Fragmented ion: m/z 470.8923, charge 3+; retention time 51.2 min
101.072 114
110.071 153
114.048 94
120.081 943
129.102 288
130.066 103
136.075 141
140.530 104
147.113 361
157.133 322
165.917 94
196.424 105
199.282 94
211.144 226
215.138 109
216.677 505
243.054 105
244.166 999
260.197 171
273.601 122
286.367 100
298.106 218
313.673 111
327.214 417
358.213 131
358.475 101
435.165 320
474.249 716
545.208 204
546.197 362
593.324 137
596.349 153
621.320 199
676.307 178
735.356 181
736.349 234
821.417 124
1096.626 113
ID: RLGM(ox)FNIQHC(triox)K
Confidence in the match: 90%
Mass error: +0.5 ppm; Protein: Alpha-1-antitrypsin (SERPINA1, P01009)
Fragment assignments:
- 147.113: y1
- 298.106: y2
- 435.165: y3
- 676.307: y5
- 327.214: b3
- 474.249: b4
- 621.320: b5
- 735.356: b6
- 129.102: y1-H2O
- 546.197: y4-NH3
- 273.601: y4-NH3^2
- 593.324: a5
- 101.072: imm(Q)
- 110.071: imm(H)
- 120.081: imm(F)

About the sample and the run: The sample material stems from Homo sapiens. Sample conditions: material: wound fluid; clinical group: fingertip amputation wound; treatment: silicone finger cap. The proteins underwent trypsin digestion. Spectra were acquired on Q Exactive HF.